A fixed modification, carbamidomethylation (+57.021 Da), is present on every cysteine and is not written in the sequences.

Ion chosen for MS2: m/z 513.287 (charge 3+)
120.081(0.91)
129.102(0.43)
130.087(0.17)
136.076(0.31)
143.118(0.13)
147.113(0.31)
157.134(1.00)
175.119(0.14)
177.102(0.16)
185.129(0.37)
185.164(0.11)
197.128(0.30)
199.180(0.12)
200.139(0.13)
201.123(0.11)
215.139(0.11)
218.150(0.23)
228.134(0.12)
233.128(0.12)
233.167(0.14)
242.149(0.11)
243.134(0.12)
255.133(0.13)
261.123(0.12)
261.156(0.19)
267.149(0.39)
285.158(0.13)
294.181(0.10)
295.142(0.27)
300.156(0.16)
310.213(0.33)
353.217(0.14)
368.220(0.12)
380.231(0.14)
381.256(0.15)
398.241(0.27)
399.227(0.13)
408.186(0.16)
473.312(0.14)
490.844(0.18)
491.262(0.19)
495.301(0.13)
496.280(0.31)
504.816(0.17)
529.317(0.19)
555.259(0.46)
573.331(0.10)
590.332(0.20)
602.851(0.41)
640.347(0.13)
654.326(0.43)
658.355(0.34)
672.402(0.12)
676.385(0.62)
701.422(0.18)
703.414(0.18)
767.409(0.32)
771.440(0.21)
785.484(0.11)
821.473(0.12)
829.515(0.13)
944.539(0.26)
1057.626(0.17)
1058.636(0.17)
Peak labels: {"imm F": 120.081, "y1-H2O": 129.102, "y1-NH3": 130.087, "imm Y": 136.076, "y1": 147.113, "a2": 200.139, "b2": 228.134, "y2": 261.156, "b3-H2O": 267.149, "b3": 285.158, "b4-H2O": 380.231, "b4": 398.241, "y3": 408.186, "int. IIVF": 473.312, "y4-CH4SO": 491.262, "b5": 495.301, "y4": 555.259, "y5-CH4SO": 590.332, "b6-H2O": 640.347, "y5": 654.326, "b6": 658.355, "y6-CH4SO": 703.414, "y6": 767.409, "b7": 771.440}
What it could be: {"QVGIPYIIVFM[Oxidation]NK": "99%"}
Modified residues: oxidation on M11
Intensity explained: 44%
Stretches of unproven order: Q1-V2

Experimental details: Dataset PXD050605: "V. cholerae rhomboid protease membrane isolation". This one is from Vibrio cholerae O1 biovar El Tor str. N16961. Experimental condition: strain: N16961; material: membrane fraction; fraction: gel band 10. The enzyme used for digestion was trypsin. Tandem mass spectra were obtained on Orbitrap Fusion Lumos.